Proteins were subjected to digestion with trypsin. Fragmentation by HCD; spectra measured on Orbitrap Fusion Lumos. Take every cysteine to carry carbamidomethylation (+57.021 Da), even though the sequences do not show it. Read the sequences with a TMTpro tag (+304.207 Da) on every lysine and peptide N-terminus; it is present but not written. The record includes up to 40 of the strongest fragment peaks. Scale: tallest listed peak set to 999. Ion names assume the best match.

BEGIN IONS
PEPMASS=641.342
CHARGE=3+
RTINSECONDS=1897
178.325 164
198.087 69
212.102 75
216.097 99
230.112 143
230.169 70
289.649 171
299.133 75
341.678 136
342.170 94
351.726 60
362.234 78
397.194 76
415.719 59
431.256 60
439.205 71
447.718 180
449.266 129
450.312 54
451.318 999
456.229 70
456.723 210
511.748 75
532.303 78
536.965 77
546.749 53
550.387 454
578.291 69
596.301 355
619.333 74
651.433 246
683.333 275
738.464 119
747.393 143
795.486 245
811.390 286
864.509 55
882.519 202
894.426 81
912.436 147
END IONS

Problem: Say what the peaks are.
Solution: 451.318: y_1, 550.387: y_2, 651.433: y_3, 738.464: y_4, 795.486: y_5, 882.519: y_6, 362.234: b_1, 449.266: b_2, 596.301: b_3, 683.333: b_4, 811.390: b_5, 912.436: b_6, 864.509: y_6-H2O, 431.256: b_2-H2O, 532.303: b_3-CH4SO, 578.291: b_3-H2O, 619.333: b_4-CH4SO, 747.393: b_5-CH4SO, 894.426: b_6-H2O, 198.087: internal SQ-H2O, 212.102: internal QT-H2O, 216.097: internal SQ, 230.112: internal QT

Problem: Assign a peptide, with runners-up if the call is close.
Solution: GSM[+15.9949]SQTQSGSTVK, very high, 99%

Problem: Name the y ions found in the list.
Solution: y1, y2, y3, y4, y5 and y6.

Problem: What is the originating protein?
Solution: Protease 1 (P15636, Achromobacter lyticus), residues 299 to 311.

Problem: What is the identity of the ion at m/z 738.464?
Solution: Ion: y_4. m/z: 738.464. Corresponds to the last 4 residues (STVK), charge 1+.